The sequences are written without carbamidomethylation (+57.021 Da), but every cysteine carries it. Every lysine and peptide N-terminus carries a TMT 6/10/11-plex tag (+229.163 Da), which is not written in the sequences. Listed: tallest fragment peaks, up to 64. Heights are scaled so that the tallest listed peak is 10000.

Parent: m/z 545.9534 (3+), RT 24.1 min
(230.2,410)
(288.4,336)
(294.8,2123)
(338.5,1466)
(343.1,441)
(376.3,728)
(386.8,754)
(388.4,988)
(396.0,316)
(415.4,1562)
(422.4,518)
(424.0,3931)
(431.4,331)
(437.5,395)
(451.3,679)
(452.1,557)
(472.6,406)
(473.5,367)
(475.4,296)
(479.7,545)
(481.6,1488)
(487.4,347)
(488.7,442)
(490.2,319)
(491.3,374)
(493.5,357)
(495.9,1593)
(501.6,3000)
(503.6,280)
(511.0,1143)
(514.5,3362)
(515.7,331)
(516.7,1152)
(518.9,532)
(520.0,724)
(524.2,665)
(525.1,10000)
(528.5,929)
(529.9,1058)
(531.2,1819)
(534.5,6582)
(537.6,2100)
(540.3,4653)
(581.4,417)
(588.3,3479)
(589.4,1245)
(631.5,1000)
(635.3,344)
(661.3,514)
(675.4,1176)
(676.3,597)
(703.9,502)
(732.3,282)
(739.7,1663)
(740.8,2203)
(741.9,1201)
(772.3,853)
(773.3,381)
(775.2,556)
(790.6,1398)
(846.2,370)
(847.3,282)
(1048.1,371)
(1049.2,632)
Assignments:
ion	m/z
y3 +PKD	588.3
y3^2	294.8
y4 +S	675.4
y4^2	338.5
y5 +D	790.6
y5^2	396.0
y6^2 +A	431.4
y7^2 +N	488.7
b3 +SAL	501.6
b6^2 +CNA	424.0
b7^2 +D	481.6
b8^2 +S	525.1
b2 or b5^2	388.4
precursor-H2O^3	540.3
y3 M+1	589.4
y4 M+1	676.3
Sequence: SALCNADSPKD (prob. 0.99)
Modified residues: only the fixed ones; Theoretical neutral mass: 1634.8340 Da; Explained intensity: 46%; Cleavages seen: 6 of 10; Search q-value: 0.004; Source protein: Sister chromatid cohesion protein PDS5 homolog A (PDS5A, Q29RF7); Residues: 1090-1100; Observed mass: 1634.838 Da; Residues whose order the peaks leave open: S1-L3, P9-D11

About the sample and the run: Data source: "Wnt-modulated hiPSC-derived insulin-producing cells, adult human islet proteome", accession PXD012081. The biological source of the sample is Homo sapiens. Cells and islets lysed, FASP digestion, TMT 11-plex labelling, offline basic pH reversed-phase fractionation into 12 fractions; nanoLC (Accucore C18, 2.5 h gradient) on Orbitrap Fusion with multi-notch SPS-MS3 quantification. Sample details: run type: fraction series; material: hiPSC-derived pancreatic endocrine cells and adult pancreatic islets (mixed in TMT pool); extract: basic pH reversed-phase peptide fraction. Digest: trypsin. Spectra were recorded on Orbitrap Fusion using CID fragmentation. Fragment m/z values are accurate only to about 0.5.